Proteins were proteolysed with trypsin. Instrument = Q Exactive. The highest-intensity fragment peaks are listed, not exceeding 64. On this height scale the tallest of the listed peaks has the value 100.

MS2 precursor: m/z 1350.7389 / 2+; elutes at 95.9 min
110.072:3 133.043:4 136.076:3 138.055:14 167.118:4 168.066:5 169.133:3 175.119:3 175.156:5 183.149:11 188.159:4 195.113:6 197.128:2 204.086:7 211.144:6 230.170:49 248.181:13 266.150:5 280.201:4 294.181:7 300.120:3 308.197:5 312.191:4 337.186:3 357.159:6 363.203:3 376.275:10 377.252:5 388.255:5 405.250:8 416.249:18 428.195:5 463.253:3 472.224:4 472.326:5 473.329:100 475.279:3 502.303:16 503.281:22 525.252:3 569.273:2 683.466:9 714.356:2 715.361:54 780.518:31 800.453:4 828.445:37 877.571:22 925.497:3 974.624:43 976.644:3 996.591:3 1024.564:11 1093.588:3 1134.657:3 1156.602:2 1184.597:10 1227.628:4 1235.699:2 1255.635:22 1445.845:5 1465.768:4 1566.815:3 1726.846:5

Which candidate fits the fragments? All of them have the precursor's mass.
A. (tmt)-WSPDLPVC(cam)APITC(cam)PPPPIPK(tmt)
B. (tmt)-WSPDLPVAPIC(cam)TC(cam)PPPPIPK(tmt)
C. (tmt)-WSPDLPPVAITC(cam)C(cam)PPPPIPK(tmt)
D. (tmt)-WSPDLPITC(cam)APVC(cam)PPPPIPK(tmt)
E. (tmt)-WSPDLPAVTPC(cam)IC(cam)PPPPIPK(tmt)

(tmt)-WSPDLPVC(cam)APITC(cam)PPPPIPK(tmt), candidate A.

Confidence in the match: near certain, 99%
Fragment ions:
- 473.329: y2
- 715.361: b4
- 230.170: cleaved tag
- 974.624: y7
- 828.445: b5
- 780.518: y5
- 877.571: y6
- 1255.635: b9
- 503.281: b2
- 416.249: b1
- 502.303: PPPPI internal
- 183.149: LP-CO internal
- 1024.564: b7
- 376.275: y1
- 1184.597: b8
- 683.466: y4
- 405.250: PPPI internal
- 294.181: PIT-H2O internal
- 211.144: LP internal
- 195.113: PP internal
- 357.159: PVC(cam) internal
- 428.195: PVC(cam)A internal
- 1726.846: b13
- 388.255: a1
- 1445.845: y11
- 308.197: PPI internal
- 1465.768: b11
- 133.043: C(cam) immonium
- 167.118: PP-CO internal
- 472.224: PITC(cam) internal
- 312.191: PIT internal
- 800.453: a5
- 1134.657: y8
- 925.497: b6
- 525.252: PVC(cam)AP internal
- 1566.815: b12
- 169.133: PV-CO internal
- 300.120: SPD internal
- 197.128: PV internal
- 1235.699: y9
- 569.273: PITC(cam)P internal
- 1156.602: a8